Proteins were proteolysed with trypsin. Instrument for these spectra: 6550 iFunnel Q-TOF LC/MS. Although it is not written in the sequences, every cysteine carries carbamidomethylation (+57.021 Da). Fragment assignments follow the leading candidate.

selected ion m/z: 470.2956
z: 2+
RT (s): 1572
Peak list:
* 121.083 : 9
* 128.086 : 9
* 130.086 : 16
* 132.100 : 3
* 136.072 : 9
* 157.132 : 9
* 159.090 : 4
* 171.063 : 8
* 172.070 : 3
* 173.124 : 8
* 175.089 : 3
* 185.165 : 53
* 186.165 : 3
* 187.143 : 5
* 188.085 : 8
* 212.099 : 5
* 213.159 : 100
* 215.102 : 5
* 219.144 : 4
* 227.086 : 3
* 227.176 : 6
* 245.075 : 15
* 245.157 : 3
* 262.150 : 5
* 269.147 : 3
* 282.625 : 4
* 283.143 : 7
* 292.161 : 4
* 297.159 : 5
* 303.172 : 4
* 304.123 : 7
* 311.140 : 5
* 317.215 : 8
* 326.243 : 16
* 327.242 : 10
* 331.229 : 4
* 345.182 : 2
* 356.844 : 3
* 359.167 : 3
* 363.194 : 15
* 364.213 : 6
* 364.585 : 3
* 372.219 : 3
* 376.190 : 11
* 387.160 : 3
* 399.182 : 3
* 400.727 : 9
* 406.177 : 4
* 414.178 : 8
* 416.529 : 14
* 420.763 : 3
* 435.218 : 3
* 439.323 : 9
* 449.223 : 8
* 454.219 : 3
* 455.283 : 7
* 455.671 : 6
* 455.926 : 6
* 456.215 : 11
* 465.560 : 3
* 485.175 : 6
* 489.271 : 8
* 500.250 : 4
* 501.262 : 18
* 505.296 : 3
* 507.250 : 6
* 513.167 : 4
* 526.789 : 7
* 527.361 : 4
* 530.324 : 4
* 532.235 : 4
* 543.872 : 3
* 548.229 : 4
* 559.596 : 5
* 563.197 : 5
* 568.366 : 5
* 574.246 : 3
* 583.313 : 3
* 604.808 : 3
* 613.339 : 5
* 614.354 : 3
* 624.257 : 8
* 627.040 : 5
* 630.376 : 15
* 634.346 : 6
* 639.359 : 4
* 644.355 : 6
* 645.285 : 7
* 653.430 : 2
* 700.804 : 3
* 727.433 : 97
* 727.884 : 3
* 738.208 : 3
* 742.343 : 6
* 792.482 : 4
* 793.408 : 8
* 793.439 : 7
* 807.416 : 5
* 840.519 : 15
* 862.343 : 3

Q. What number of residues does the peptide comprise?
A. Peptide length = 9 residues.

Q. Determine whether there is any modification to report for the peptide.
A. None to report.

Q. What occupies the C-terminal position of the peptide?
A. K (lysine).

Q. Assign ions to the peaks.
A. y(1)-NH3 130.086 | a(2) 185.165 | b(2) 213.159 | int. LL 227.176 | b(3) 326.243 | y(4) 372.219 | y(8)(2+) 420.763 | b(4) 439.323 | y(5) 501.262 | b(5) 568.366 | y(6) 614.354 | y(7) 727.433 | y(8) 840.519

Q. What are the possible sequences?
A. VLLLEAGPK
P(correct): 0.98
Close rivals: -